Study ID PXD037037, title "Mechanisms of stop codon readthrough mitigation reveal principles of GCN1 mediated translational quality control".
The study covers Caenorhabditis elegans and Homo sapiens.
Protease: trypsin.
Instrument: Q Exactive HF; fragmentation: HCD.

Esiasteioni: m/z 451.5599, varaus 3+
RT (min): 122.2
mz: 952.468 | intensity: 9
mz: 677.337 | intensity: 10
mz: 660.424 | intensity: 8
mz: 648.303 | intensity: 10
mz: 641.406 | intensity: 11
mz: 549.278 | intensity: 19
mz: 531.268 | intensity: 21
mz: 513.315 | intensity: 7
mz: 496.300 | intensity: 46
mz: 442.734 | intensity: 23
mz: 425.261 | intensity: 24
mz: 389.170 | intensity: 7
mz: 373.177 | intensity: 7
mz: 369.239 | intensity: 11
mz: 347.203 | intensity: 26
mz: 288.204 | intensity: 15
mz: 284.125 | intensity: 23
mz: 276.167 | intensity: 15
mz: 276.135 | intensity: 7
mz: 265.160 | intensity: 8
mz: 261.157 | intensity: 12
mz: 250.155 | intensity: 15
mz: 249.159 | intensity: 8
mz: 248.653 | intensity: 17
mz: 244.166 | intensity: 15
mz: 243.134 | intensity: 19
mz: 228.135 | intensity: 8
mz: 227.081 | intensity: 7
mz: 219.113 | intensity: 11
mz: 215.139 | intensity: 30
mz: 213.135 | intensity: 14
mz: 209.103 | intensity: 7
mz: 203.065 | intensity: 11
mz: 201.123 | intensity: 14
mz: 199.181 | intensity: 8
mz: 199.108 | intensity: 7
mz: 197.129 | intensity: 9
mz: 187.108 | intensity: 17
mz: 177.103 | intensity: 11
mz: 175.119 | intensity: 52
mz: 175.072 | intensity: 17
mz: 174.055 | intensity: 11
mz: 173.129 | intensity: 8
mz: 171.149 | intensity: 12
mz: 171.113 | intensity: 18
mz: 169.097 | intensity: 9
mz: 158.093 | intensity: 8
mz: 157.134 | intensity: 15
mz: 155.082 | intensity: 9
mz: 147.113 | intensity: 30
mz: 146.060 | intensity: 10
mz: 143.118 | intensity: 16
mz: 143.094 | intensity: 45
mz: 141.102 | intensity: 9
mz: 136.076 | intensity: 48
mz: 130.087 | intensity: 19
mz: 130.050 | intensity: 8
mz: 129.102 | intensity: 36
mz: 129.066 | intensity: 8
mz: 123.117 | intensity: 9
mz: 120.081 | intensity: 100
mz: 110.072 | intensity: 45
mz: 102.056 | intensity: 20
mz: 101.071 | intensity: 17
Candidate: DSVVAGFQW[Oxidation]ATR
Reliability: 0.90
Molecular formula: C60H89N17O19
Theoretical neutral mass: 1351.6521 Da
Assigned peaks: 101.071 -> immonium Q | 120.081 -> immonium F | 158.093 -> y1-NH3 | 175.072 -> a2 | 175.119 -> y1 | 203.065 -> b2 | 228.135 -> int(VAG) | 276.135 -> int(AGF) | 276.167 -> y2 | 284.125 -> b3-H2O | 347.203 -> y3 | 531.268 -> y4-H2O | 549.278 -> y4 | 677.337 -> y5 | 952.468 -> y8